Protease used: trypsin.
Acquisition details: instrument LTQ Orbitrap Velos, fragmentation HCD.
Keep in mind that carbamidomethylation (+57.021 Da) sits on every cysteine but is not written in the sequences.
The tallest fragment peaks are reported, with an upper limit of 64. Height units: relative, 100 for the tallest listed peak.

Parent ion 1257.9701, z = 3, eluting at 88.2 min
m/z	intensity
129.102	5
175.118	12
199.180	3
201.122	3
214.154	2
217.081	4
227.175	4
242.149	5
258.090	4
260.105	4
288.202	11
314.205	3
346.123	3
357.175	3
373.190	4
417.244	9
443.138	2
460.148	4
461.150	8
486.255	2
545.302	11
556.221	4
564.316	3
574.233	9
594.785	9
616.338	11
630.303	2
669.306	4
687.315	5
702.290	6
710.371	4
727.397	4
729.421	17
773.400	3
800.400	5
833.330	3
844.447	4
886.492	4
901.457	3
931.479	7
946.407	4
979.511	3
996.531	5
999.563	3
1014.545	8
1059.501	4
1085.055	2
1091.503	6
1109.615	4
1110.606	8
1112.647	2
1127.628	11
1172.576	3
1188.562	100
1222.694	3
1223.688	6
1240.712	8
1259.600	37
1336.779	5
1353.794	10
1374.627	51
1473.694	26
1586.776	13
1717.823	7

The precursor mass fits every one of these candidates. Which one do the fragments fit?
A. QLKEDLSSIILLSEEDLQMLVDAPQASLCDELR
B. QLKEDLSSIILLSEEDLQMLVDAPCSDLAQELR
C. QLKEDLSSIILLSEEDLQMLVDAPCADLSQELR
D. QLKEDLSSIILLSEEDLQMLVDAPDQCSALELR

Candidate B. Matched b and y ions: 20 for A, 25 for B, 22 for C and 20 for D.

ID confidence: 99%
Explained peaks: {"y1": 175.118, "II-28 internal": 199.180, "LS internal": 201.122, "a2": 214.154, "SE internal": 217.081, "II internal": 227.175, "b2": 242.149, "PC internal": 258.090, "QM internal": 260.105, "y2": 288.202, "SII internal": 314.205, "SEE internal": 346.123, "DLQ internal": 357.175, "LQM internal": 373.190, "y3": 417.244, "PCSD internal": 460.148, "SEED internal": 461.150, "LKED internal": 486.255, "y4": 545.302, "b10^2": 564.316, "y10^2": 594.785, "y5": 616.338, "y11^2": 630.303, "b6-17": 710.371, "b6": 727.397, "y6": 729.421, "y7": 844.447, "b8": 901.457, "y8": 931.479, "b9-18": 996.531, "b9": 1014.545, "b19-17^2": 1085.055, "y9": 1091.503, "b10-18": 1109.615, "b10-17": 1110.606, "b10": 1127.628, "y10": 1188.562, "b11-18": 1222.694, "b11-17": 1223.688, "b11": 1240.712, "y11": 1259.600, "b12": 1353.794, "y12": 1374.627, "y13": 1473.694, "y14": 1586.776, "y15": 1717.823}